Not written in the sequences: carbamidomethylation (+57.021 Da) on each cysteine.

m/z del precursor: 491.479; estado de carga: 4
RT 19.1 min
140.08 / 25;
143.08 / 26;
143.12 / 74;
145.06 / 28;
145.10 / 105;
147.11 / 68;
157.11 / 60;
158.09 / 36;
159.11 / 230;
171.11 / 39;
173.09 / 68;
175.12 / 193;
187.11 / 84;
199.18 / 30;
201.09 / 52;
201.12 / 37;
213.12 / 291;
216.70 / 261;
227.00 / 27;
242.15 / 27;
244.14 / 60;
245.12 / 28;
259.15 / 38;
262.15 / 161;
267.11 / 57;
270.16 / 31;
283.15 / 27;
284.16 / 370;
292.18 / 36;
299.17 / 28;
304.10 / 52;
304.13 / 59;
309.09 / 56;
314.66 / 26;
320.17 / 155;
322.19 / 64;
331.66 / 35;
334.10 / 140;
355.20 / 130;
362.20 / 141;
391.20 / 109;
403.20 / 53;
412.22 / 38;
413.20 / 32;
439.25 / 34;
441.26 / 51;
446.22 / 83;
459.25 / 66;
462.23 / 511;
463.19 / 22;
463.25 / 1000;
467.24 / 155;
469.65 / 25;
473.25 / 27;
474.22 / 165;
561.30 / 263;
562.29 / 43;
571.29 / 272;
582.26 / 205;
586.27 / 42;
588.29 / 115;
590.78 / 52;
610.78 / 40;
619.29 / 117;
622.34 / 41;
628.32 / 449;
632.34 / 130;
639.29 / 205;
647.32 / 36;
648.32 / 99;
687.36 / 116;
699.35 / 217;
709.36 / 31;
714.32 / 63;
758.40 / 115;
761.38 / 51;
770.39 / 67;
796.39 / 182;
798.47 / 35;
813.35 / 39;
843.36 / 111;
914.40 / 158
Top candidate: RYFDGSGGNNHAVEHFR
Estimated confidence: high, 99%
Mods: none
Formula: C85H119N29O26
Matched intensity: 20%
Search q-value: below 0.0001
Order taken from the database: R1-Y2, G8-H11
Fragment matches:
  157.11 y_1-18
  158.09 y_1-17
  175.12 y_1
  292.18 a_2
  320.17 b_2
  322.19 y_2
  413.20 y_11(3+)
  439.25 a_3
  459.25 y_3
  467.24 b_3
  582.26 b_4
  588.29 y_4
  590.78 y_10(2+)
  610.78 y_11-17(2+)
  619.29 y_11(2+)
  639.29 b_5
  687.36 y_5
  758.40 y_6

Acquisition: Source species: Bos taurus. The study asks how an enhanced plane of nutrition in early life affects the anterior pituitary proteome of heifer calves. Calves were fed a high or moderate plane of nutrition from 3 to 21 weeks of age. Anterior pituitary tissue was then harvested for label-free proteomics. Recorded for this sample: material: anterior pituitary; time: 21 weeks of age. Protein cleavage by trypsin. Which instrument and fragmentation? Q Exactive HF and HCD.